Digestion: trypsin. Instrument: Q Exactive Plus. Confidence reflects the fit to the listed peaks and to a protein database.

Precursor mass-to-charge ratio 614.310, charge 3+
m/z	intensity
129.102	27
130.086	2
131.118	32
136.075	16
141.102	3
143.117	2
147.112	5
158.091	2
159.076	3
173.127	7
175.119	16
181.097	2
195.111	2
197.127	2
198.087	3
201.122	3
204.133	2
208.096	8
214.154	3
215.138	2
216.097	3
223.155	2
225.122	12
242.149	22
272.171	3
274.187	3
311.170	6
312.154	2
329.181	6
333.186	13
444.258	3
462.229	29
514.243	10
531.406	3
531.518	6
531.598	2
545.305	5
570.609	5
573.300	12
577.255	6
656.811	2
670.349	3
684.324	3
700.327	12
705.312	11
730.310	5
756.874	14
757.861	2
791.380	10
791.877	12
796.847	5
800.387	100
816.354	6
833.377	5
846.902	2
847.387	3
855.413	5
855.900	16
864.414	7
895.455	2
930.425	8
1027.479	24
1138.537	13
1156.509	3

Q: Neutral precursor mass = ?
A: 1839.908 Da, calculated as (m/z − 1.00728) × 3.

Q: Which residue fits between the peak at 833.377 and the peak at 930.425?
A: For a gap of 97.048, the match is proline (P), with residue mass 97.053.

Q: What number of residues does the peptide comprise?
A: Peptide length = 16 residues.

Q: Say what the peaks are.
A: 158.09 y1-NH3, 159.08 int. GT, 173.13 int. SI-CO, 175.12 y1, 195.11 int. PP, 198.09 int. QS-H2O, 201.12 int. SI, 214.15 a2, 216.10 int. QS, 225.12 b2-NH3, 242.15 b2, 311.17 b3-H2O, 312.15 b3-NH3, 329.18 b3, 333.19 y3, 444.26 int. SISR, 462.23 y4, 514.24 y9 2+, 577.26 y5, 656.81 y11 2+, 700.33 y12 2+, 705.31 y6, 756.87 y13 2+, 791.38 y14-H2O 2+, 791.88 y14-NH3 2+, 800.39 y14 2+, 816.35 y7-NH3, 833.38 y7, 855.41 y15-H2O 2+, 855.90 y15-NH3 2+, 864.41 y15 2+, 930.43 y8, 1027.48 y9, 1156.51 y10

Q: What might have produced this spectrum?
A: LQSISREPPQQDEGTR (prob. 99%)